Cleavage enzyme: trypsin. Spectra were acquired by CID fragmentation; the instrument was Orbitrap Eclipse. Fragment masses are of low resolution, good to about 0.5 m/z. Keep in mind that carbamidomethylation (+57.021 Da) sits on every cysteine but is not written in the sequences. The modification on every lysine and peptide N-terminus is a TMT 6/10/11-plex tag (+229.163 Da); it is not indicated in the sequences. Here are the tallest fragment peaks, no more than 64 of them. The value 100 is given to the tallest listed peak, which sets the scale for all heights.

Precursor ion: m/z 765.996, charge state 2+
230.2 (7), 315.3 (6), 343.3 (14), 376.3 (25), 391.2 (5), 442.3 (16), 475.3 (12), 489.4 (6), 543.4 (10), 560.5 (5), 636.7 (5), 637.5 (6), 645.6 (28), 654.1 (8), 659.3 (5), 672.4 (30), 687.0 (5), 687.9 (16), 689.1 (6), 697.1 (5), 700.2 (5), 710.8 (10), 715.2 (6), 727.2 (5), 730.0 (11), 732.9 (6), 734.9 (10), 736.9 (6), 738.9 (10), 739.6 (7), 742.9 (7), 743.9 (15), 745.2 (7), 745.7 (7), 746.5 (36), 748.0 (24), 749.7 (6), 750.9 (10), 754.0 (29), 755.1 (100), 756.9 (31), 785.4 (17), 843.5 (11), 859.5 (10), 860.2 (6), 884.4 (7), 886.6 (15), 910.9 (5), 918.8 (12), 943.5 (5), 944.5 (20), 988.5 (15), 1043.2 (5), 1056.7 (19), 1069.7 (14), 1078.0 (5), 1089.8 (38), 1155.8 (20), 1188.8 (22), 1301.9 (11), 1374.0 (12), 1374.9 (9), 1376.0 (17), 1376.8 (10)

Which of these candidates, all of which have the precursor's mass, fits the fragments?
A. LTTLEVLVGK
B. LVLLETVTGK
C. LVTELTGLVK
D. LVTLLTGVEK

C
Matches among the b and y ions: 6 for A, 7 for B, 17 for C and 8 for D.

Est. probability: 0.99
Fragment ions:
315.3 a1
343.3 b1
376.3 y1
442.3 b2
475.3 y2
543.4 b3
645.6 y4
672.4 b4
746.5 y5
756.9 p-H2O^2
785.4 b5
859.5 y6
886.6 b6
943.5 b7
988.5 y7
1056.7 b8
1089.8 y8
1155.8 b9
1188.8 y9